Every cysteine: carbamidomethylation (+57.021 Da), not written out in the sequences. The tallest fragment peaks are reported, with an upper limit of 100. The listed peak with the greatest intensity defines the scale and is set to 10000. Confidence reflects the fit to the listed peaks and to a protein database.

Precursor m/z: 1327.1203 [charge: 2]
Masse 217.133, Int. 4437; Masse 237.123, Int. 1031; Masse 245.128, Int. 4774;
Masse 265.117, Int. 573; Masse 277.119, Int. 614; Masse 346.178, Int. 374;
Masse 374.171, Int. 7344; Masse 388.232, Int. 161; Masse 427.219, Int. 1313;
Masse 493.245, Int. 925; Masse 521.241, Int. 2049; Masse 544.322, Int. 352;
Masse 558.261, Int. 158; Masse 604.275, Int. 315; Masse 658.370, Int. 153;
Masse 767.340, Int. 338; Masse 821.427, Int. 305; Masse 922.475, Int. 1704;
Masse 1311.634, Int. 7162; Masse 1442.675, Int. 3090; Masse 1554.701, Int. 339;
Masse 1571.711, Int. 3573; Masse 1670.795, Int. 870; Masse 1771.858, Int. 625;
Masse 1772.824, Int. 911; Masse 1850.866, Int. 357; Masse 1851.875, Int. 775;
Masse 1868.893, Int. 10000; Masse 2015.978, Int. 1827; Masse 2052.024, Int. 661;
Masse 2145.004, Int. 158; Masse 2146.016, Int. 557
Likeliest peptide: TYPFEFPTVEMPYETYNGVNVR [confident]
Chemical formula: C123H173N27O37S
Monoisotopic mass: 2652.2206 Da
Explained intensity: 94%
Measured neutral mass: 2652.226 Da
Residues whose order the peaks leave open: T1-Y2, P3-F4, P12-E14, G18-V19, N20-R22
Explained peaks:
- internal PF-CO, 217.133
- a2+, 237.123
- internal PF, 245.128
- b2+, 265.117
- internal FE, 277.119
- internal FPT, 346.178
- internal PFE, 374.171
- y3+, 388.232
- internal PTVE, 427.219
- internal PFEF, 521.241
- y5+, 544.322
- internal PTVEM, 558.261
- y6+, 658.370
- b6-H2O+, 767.340
- y7+, 821.427
- y8+, 922.475
- y11+, 1311.634
- y12+, 1442.675
- y13-NH3+, 1554.701
- y13+, 1571.711
- y14+, 1670.795
- y15+, 1771.858
- y16-H2O+, 1850.866
- y16-NH3+, 1851.875
- y16+, 1868.893
- y17+, 2015.978
- y18+, 2145.004

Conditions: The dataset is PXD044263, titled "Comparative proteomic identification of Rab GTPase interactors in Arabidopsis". The specimen is from Arabidopsis thaliana. Sample conditions: strain: Col-0; material: roots; treatment: naphthyl acetic acid; dose: 5 µM; time: 3 days after treatment (17 days growth); medium: 0.3x Murashige and Skoog, 1% sucrose, liquid; extract: anti-GFP co-immunoprecipitation of crosslinked microsomes. Digest: trypsin. Which instrument? Q Exactive.